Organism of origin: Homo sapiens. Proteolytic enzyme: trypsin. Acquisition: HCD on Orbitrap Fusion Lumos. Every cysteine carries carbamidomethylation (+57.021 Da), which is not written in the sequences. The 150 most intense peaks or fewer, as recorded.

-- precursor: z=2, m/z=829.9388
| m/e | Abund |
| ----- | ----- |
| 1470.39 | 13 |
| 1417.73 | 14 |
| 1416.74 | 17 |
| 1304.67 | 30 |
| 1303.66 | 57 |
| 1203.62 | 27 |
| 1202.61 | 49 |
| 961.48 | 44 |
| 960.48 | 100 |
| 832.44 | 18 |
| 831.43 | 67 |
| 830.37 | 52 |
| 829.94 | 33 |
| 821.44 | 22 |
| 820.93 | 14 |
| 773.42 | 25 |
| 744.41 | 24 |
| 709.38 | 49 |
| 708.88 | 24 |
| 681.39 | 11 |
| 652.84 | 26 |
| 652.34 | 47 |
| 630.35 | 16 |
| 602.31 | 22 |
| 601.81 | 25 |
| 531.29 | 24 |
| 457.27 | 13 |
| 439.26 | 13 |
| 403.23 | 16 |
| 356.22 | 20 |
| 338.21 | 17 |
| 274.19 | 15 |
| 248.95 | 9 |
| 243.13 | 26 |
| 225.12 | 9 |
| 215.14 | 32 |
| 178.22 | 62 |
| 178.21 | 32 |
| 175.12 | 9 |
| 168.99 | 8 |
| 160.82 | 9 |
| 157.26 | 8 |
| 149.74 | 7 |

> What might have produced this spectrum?
EILTK[+114.0429]ESNVQEVR
Reliability: 0.99

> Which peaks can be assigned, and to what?
960.48 is y8 | 1303.66 is y10 | 1202.61 is y9 | 652.34 is y10++ | 961.48 is y8 isotope | 829.94 is precursor++ | 215.14 is a2 | 1304.67 is y10 isotope | 1203.62 is y9 isotope | 652.84 is y10++ isotope | 243.13 is b2 | 601.81 is y9++ | 744.41 is y6 | 531.29 is y4 | 708.88 is y11++ | 602.31 is y9++ isotope | 821.44 is precursor-NH3++ | 356.22 is b3 | 338.21 is b3-H2O | 1416.74 is y11 | 403.23 is y3 | 630.35 is y5 | 274.19 is y2 | 820.93 is precursor-H2O++ | 1417.73 is y11 isotope | 457.27 is b4 | 439.26 is b4-H2O | 681.39 is b5-H2O | 225.12 is b2-H2O | 175.12 is y1

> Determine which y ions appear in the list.
y1, y2, y3, y4, y5, y6, y8, y9, y10 and y11.

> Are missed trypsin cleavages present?
The peptide contains none.

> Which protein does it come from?
Serine/threonine-protein phosphatase 2A catalytic subunit alpha isoform (PPP2CA, P67775), residues 37 to 49 (shared; other genes: 1).

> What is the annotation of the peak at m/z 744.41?
m/z 744.41 is y6: the last 6 residues (NVQEVR), charge 1+.